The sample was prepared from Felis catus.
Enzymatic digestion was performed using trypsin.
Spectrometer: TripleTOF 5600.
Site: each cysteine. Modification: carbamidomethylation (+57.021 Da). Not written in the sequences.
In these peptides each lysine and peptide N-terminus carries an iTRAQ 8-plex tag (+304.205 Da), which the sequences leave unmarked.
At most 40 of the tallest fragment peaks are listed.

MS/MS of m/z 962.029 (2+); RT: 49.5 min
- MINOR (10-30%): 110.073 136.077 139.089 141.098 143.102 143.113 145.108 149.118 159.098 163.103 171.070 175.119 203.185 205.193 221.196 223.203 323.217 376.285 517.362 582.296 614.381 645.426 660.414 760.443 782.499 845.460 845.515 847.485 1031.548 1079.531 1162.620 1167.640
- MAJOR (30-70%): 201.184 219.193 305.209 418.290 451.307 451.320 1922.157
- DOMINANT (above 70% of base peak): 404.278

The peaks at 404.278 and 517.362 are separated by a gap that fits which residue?
The gap amounts to 113.084; the matching residue is leucine or isoleucine (L/I) at residue mass 113.084.

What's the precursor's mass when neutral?
The calculation (m/z − 1.00728) × 2 returns 1922.043 Da.

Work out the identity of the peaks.
mz,ion
451.320,y(1)
614.381,y(2)
404.278,b(1)
517.362,b(2)
645.426,b(3)
845.515,b(5)
1162.620,b(7)
376.285,a(1)
136.077,imm(Y)

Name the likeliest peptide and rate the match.
VLQEAWMFYK
Confidence in the match: near certain

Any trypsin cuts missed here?
It has none.

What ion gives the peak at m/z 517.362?
m/z 517.362 is labelled b(2), which refers to the first 2 residues (VL), charge 1+.